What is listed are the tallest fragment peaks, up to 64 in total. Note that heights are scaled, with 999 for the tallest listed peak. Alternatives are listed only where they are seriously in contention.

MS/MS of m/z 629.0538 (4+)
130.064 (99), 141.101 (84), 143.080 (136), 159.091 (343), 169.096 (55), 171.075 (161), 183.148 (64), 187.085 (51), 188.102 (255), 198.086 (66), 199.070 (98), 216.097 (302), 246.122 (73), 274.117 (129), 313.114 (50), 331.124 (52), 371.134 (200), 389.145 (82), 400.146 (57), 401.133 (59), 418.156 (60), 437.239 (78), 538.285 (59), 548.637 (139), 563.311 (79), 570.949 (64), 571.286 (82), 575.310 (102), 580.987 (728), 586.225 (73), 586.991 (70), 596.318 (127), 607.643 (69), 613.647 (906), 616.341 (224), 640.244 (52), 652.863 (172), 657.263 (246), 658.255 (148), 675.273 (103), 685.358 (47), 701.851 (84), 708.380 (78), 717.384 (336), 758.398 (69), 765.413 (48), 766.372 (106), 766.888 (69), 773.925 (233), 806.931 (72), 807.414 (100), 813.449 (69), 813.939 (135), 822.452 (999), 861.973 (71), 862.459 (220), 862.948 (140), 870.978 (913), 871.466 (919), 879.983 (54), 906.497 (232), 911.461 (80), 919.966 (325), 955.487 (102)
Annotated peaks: y5 at 616.341, y11^2 at 701.851, y12^2 +E at 766.372, y15^2 +PPL at 919.966, y15^3 at 613.647, y16^2 +A at 955.487, b2 +NT at 216.097, b3 +D at 331.124, b4 +S at 418.156, b6 +WA at 675.273, y6-H3PO4 at 685.358, y10-H3PO4^2 at 596.318, y11-H3PO4^2 at 652.863, y12-H3PO4^2 at 717.384, y13-H3PO4^2 at 773.925, y14-H3PO4^2 at 822.452, y15-H3PO4^2 at 870.978, y15-NH3^2 at 911.461, y16-H3PO4^2 at 906.497, b2-H2O at 198.086, b2-NH3 at 199.070, b3-H2O at 313.114, b4-H2O at 400.146, b4-NH3 at 401.133, b5-H2O at 586.225, b6-H2O at 657.263, a2 at 188.102, internal-AP-CO at 141.101, internal-AP at 169.096, internal-SW-CO at 246.122, internal-SW at 274.117, internal-DSW-H2O at 371.134, internal-DSW at 389.145, internal-PPLE at 437.239, imm(W) at 159.091, b6-H2O+i at 658.255, y15-H3PO4^2+i at 871.466
Plausible peptides: {"NTDSWAPPLEIVNHRS[Phospho]PSREK": "probable"}
Modified residues: phosphorylation on S16 | Chemical formula: C105H166N33O37P | Monoisotopic mass: 2512.1860 Da | Precursor error: +0.0 ppm | Matched intensity: 73% | Cleavages seen: 8 of 20 | Precursor neutral mass: 2512.186 Da

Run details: The analysed material came from Homo sapiens. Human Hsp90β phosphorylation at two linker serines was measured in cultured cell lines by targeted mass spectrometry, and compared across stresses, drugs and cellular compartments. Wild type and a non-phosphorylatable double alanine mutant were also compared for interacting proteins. Acquisition was done on Orbitrap Fusion.